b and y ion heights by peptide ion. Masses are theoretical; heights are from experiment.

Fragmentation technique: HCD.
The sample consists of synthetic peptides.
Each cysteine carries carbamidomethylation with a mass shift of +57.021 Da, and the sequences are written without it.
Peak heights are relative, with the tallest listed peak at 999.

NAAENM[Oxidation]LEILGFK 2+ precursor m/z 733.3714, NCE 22
147.113 160 y1
186.087 619 b2
257.124 420 b3
294.181 90 y2
351.203 589 y3
386.167 320 b4
464.287 350 y4
500.210 60 b5
540.792 120 y9++
577.371 200 y5
605.313 80 y10++
640.831 999 y11++
647.245 100 b6
676.350 210 y12++
706.413 230 y6
760.329 50 b7
819.497 240 y7
889.372 70 b8
966.533 140 y8
1002.456 90 b9
1080.576 549 y9
1115.540 120 b10
1172.562 30 b11
1209.618 569 y10
1280.656 400 y11
1319.630 50 b12

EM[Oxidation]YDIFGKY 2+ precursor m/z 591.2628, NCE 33
182.081 328 y1
277.085 312 b2
310.176 484 y2
367.198 874 y3
514.266 999 y4
526.742 16 y8++
555.176 94 b4
627.350 328 y5
668.260 47 b5
742.377 468 y6
905.440 624 y7
1052.476 31 y8

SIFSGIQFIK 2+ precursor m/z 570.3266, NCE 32
147.113 110 y1
201.123 519 b2
260.197 50 y2
348.192 50 b3
407.265 160 y3
470.269 30 y8++
535.324 140 y4
648.408 60 y5
705.429 390 y6
792.461 639 y7
939.530 999 y8

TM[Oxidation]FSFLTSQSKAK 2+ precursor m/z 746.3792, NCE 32
147.113 214 y1
218.150 143 y2
249.090 999 b2
396.159 285 b3
433.277 214 y4
622.338 143 y11++
648.367 357 y6
695.855 71 y12++
749.415 785 y7
862.499 571 y8
1009.568 357 y9
1096.600 714 y10
1243.668 856 y11

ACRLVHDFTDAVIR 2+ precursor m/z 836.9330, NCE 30
175.119 390 y1
288.203 50 y2
388.176 130 b3
458.309 999 y4
600.329 40 b5
608.282 150 b10++
643.801 340 b11++
693.335 230 b12++
721.399 40 y12++
737.388 60 b6
801.414 60 y13++
821.452 769 y7
852.414 759 b7
936.479 120 y8
1073.537 130 y9
1215.557 619 b10
1285.690 150 y11
1385.663 50 b12
1498.747 170 b13

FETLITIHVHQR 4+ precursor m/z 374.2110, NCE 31
175.119 190 y1
220.622 30 y3++
270.156 30 y4++
277.118 460 b2
303.178 130 y2
338.686 999 y5++
378.166 350 b3
395.228 160 y6++
440.236 619 y3
445.751 320 y7++
491.250 20 b4
502.293 110 y8++
539.305 689 y4
676.364 519 y5
789.448 60 y6
890.495 60 y7

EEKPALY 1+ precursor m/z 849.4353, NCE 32
182.081 60 y1
259.092 30 b2
295.165 390 y2
366.202 50 y3
387.187 70 b3
463.255 999 y4
484.240 60 b4
555.277 130 b5
591.350 250 y5
668.361 230 b6
720.393 30 y6

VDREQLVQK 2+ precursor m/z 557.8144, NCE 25
147.113 380 y1
215.103 20 b2
275.171 440 y2
371.204 110 b3
374.240 120 y3
420.732 100 b7++
450.767 619 y7++
484.762 100 b8++
487.324 60 y4
500.246 60 b4
508.280 50 y8++
615.382 50 y5
628.305 120 b5
741.389 360 b6
744.425 30 y6
840.457 999 b7
968.516 529 b8

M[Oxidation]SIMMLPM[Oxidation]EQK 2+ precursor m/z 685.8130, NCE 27
147.113 120 y1
235.075 450 b2
275.171 60 y2
348.159 669 b3
479.199 140 b4
568.779 50 y9++
610.240 50 b5
648.302 999 y5
761.386 380 y6
892.427 420 y7
1023.467 719 y8
1136.551 230 y9
1223.583 60 y10

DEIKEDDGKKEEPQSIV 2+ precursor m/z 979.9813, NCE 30
231.170 30 y2
245.077 509 b2
358.161 160 b3
486.256 80 b4
543.314 509 y5
615.298 180 b5
672.356 40 y6
708.828 70 b12++
730.325 190 b6
737.357 20 y13++
757.354 50 b13++
801.399 330 y7
821.384 410 b14++
845.352 300 b7
857.947 260 y15++
864.900 509 b15++
921.442 999 b16++
922.468 140 y16++
929.494 130 y8
1030.469 130 b9
1057.589 20 y9
1114.610 180 y10
1158.564 80 b10
1229.637 90 y11
1287.606 60 b11
1344.664 100 y12
1416.649 190 b12
1473.707 70 y13

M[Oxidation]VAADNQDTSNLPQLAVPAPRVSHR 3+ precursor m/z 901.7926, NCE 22
247.111 384 b2
318.148 384 b3
389.185 154 b4
460.265 999 y8++
504.212 154 b5
509.799 307 y9++
545.317 230 y10++
714.415 538 y13++
770.957 77 y14++
827.979 77 y15++
871.495 230 y16++
922.018 384 y17++
979.532 461 y18++
1043.561 230 y19++
1100.583 384 y20++
1158.096 538 y21++
1193.615 768 y22++
1229.133 922 y23++
1276.547 77 b12

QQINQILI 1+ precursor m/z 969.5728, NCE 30
257.124 999 b2
370.208 350 b3
484.251 539 b4
612.310 909 b5
725.394 649 b6
838.478 200 b7

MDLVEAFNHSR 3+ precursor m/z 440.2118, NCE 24
175.119 30 y1
247.075 480 b2
257.130 10 y4++
262.151 80 y2
330.664 60 y5++
360.159 150 b3
366.183 200 y6++
399.210 100 y3
430.704 470 y7++
480.238 699 y8++
513.253 200 y4
536.780 649 y9++
594.294 999 y10++
660.321 280 y5
731.358 360 y6
860.401 589 y7
959.469 110 y8